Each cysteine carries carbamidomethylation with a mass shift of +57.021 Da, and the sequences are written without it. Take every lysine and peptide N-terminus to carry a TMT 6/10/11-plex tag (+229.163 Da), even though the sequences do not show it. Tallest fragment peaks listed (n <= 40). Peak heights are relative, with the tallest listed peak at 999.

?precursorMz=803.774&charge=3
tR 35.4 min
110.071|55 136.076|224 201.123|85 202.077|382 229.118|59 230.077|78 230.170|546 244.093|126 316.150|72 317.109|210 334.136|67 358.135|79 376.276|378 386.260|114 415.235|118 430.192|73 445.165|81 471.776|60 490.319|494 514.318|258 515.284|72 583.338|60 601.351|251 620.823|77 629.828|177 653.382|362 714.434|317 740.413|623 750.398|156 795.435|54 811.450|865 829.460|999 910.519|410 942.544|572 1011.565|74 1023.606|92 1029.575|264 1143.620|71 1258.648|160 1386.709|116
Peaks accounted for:
y1 +K	376.276
y2 +N	490.319
y3 +Y	653.382
y4 +S	740.413
y5 +A	811.450
y6 +V	910.519
y7 +L	1023.606
b2 +GV	386.260
b3 +Q	514.318
b4 +S	601.351
b5 +L	714.434
b6 +D	829.460
b7 +L	942.544
b8 +S	1029.575
b9 +N	1143.620
b10 +D	1258.648
b11 +Q	1386.709
b4-H2O	583.338
b8-H2O	1011.565
int SL	201.123
int LD	229.118
int ND	230.077
int DQ	244.093
int SLD	316.150
int SND	317.109
int NDQ	358.135
int DLSN	430.192
int SNDQ	445.165
imm(Y)	136.076
tag ion	230.170
Sequence: GVQSLDLSNDQLVASYNK
Confidence in the match: high
Modifications: only the fixed ones
Molecular formula: C99[13C]8H175N25[15N]2O35
Explained intensity: 87%
From protein: PDZ domain-containing protein (EU348_12490, A0A411DNM0)
Neutral mass: 2408.300 Da
Cleavage: one end was not made by the enzyme

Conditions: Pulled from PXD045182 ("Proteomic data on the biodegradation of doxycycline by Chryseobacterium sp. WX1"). The sample was prepared from Chryseobacterium sp. P567. Sample conditions: strain: WX1; material: cells; time: 24 h; medium: doxycycline degradation medium. Enzyme used for proteolysis: trypsin. Spectra were acquired by HCD fragmentation; the instrument was Orbitrap Exploris 480.